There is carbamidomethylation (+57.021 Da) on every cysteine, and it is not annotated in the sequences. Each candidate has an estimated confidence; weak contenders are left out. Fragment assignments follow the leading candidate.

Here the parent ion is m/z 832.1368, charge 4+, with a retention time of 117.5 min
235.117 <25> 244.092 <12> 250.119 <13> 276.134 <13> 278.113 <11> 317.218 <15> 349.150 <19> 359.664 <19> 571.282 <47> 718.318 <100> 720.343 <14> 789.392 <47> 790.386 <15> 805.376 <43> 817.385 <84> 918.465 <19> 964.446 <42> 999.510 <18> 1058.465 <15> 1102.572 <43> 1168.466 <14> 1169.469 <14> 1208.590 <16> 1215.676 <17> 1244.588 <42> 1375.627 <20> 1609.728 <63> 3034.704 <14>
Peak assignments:
317.22,y3
1244.59,y11
1375.63,y12
1609.73,y14
805.38,y14^2
571.28,b5
718.32,b6
359.66,b6^2
817.39,b7
964.45,b8
789.39,a7
235.12,int(PH)
250.12,int(NY-CO)
276.13,int(FQ)
278.11,int(NY)
349.15,int(NYA)
Peptide candidates:
1. DRDIAM(ox)VFQNYALYPHMSVYDNMAFGLK [90%]
Modifications: oxidation on M6 | Elemental formula: C150H221N37O43S3 | Theoretical neutral mass: 3324.5406 Da | Mass error: -6.8 ppm | Explained intensity: 74% | Cleavages seen: 8 of 27 | Protein: Multiple sugar-binding transport ATP-binding protein MsmK (msmK, Q00752) | Protein positions: 76-103 | Measured neutral mass: 3324.518 Da | Order not shown by the fragments: D1-A5, Q9-Y14, P15-H16, S18-F25, G26-K28

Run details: Taxonomy: Streptococcus mutans serotype C. Sample details: material: cytoplasmic membrane; medium: Terleckyj defined medium; genotype: srtA deletion. The protein sample was treated with trypsin for digestion. Spectra were acquired on Q Exactive HF.